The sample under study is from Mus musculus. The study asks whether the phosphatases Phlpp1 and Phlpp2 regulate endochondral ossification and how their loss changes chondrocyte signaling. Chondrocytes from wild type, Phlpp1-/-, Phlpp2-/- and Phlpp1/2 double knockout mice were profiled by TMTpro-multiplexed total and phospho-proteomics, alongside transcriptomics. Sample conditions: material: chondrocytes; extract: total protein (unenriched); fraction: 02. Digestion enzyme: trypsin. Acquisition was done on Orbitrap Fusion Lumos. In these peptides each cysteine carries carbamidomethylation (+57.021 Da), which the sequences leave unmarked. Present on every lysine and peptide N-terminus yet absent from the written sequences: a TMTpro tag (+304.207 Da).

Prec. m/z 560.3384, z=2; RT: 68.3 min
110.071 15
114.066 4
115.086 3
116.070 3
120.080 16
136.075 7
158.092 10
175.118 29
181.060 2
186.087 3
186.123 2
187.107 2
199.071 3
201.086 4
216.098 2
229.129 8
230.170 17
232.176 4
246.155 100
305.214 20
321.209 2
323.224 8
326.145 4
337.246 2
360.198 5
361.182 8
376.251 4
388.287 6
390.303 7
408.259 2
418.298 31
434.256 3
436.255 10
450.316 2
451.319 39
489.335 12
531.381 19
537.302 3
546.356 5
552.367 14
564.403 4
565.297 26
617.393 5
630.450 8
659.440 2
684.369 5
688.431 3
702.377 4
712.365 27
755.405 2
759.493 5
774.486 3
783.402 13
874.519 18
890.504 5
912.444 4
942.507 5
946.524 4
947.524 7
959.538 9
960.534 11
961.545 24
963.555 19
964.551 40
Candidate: IIVEDAR - more likely than not, 70%
Precursor neutral mass: 1118.662 Da
What each peak is: 246.16 y(2), 418.30 b(1), 175.12 y(1), 305.21 whole tag, 531.38 b(2), 874.52 b(5), 158.09 y(1)-NH3, 630.45 b(3), 361.18 y(3), 229.13 y(2)-NH3, 390.30 a(1), 684.37 y(6)-H2O, 759.49 b(4), 702.38 y(6)